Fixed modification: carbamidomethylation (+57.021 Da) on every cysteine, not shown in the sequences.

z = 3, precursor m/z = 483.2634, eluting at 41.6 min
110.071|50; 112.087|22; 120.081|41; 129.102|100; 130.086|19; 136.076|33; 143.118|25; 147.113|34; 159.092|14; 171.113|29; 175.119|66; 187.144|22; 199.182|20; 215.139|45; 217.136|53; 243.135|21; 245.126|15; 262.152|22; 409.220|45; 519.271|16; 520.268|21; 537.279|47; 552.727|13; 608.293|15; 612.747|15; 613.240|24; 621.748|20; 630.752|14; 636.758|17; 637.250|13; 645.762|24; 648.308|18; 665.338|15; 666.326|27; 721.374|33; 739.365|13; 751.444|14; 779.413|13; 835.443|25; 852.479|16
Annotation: 147.113 [y1 +K], 129.102 [y1-H2O], 130.086 [y1-NH3], 217.136 [a2], 110.071 [imm. H], 120.081 [imm. F]
Ranking: {"MIKPFFHALSEK": "60%"}

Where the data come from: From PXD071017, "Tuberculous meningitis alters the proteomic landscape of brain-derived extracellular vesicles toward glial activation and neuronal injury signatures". Sample source (organism): Oryctolagus cuniculus. The sample: material: brain-derived extracellular vesicles. Protease for the digest: trypsin. Acquisition was done on Orbitrap Exploris 240.